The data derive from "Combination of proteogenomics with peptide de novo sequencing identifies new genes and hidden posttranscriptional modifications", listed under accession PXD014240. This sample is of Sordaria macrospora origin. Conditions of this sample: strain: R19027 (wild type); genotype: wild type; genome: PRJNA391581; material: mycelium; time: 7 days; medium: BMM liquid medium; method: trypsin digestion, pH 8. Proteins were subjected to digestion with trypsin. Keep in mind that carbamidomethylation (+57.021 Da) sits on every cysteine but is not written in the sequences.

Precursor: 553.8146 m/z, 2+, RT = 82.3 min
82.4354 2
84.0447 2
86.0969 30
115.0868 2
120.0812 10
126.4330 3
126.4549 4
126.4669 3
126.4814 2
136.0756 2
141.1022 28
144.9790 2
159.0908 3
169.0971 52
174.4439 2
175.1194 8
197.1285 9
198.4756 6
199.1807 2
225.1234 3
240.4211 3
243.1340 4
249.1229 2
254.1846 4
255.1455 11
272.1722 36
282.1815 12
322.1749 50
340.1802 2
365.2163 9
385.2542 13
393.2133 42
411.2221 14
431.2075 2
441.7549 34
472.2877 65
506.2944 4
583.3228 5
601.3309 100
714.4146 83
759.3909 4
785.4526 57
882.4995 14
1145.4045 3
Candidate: [-17.0265]-QLPALESLPR
P(correct): 99%
Alternatives: none
PTMs: cyclisation to pyroglutamate on the N-terminus
Formula: C50H83N13O15
Error: +1.3 ppm
Backbone bonds with an ion: 8 of 9
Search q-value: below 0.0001
Precursor neutral mass: 1105.615 Da
Peak identities:
a1	84.0447
Imm-L/I	86.0969
int PA-CO	141.1022
int PA	169.0971
y1	175.1194
a2	197.1285
b2	225.1234
int LE	243.1340
y2-NH3	255.1455
y2	272.1722
int LPA	282.1815
b3	322.1749
a4	365.2163
y3	385.2542
b4	393.2133
int PALE	411.2221
y8^2+	441.7549
y4	472.2877
b5	506.2944
y5-H2O	583.3228
y5	601.3309
y6	714.4146
y7	785.4526
y8	882.4995